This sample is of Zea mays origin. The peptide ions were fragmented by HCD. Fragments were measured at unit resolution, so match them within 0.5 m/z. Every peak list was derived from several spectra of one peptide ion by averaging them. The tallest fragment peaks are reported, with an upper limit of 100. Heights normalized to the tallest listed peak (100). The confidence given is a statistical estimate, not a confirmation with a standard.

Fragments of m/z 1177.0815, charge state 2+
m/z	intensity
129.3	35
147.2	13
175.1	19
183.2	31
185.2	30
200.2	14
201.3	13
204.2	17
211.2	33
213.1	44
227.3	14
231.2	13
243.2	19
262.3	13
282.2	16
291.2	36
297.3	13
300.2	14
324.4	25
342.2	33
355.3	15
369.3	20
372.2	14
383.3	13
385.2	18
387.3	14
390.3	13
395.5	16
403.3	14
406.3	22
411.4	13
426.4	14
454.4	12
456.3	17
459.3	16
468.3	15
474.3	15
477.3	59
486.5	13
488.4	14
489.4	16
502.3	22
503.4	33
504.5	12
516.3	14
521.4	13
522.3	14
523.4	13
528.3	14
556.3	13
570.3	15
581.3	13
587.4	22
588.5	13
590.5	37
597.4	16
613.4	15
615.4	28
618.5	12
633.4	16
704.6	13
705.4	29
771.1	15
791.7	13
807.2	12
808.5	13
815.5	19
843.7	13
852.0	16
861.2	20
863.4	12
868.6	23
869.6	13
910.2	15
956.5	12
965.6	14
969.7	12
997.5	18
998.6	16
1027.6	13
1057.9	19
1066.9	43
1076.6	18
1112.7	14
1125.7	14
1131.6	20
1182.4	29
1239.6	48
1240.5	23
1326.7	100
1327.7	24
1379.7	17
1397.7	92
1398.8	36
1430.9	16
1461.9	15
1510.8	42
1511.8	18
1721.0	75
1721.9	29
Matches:
1. VLEFGSPLLASGGQEYDIADSGK, probability 99%
Elemental formula: C104H161N25O37 | Monoisotopic mass: 2352.1485 Da | Share of listed intensity explained: 50% | Backbone bonds with an ion: 19 of 22 | Order not fixed by the main ion series: V1-L2, G5-S6, P7-L8
Fragment assignments:
y(1)-H2O	129.3
y(1)	147.2
a(2)	185.2
y(2)	204.2
b(2)	213.1
y(3)	291.2
b(3)	342.2
y(4)	406.3
y(5)	477.3
b(4)	489.4
b(5)-H2O	528.3
y(6)	590.5
b(6)-H2O	615.4
b(6)	633.4
y(7)	705.4
a(8)	815.5
y(17) 2+	861.2
y(8)	868.6
y(8) isotope	869.6
b(9)	956.5
y(9)	997.5
b(10)	1027.6
y(10)	1125.7
y(11)	1182.4
y(12)	1239.6
y(12) isotope	1240.5
y(13)	1326.7
y(13) isotope	1327.7
y(14)	1397.7
y(14) isotope	1398.8
y(15)	1510.8
y(15) isotope	1511.8
y(17)	1721.0
y(17) isotope	1721.9